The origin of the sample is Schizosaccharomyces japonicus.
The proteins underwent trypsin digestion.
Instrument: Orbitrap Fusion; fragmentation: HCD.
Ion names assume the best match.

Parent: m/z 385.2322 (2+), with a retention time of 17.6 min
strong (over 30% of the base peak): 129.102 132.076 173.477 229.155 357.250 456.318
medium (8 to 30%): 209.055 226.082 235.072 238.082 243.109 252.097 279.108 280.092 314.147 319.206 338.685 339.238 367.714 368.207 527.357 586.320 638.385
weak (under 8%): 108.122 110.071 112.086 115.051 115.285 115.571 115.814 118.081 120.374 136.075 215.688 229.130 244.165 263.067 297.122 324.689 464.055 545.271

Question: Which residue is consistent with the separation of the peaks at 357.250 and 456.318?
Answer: They sit 99.068 apart, and that matches valine (V) (residue mass 99.068).

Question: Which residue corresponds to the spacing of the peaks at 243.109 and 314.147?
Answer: Subtraction gives 71.038, which matches the residue mass of alanine (A) (71.037).

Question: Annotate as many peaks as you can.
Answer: 229.155 (y2), 357.250 (y3), 456.318 (y4), 527.357 (y5), 243.109 (b2), 314.147 (b3), 339.238 (y3-18), 638.385 (y6-17), 226.082 (b2-17), 297.122 (b3-17)

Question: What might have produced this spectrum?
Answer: NQAVKPL
Est. probability: 95%
Lower-ranked matches: none in contention

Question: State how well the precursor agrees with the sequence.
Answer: Calculated m/z: 385.2320; error: +0.6 ppm.

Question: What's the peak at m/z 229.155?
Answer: m/z 229.155, ion y2, the last 2 residues (PL), charge 1+.

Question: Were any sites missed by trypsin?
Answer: The peptide contains none.

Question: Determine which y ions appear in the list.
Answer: y2, y3, y4 and y5.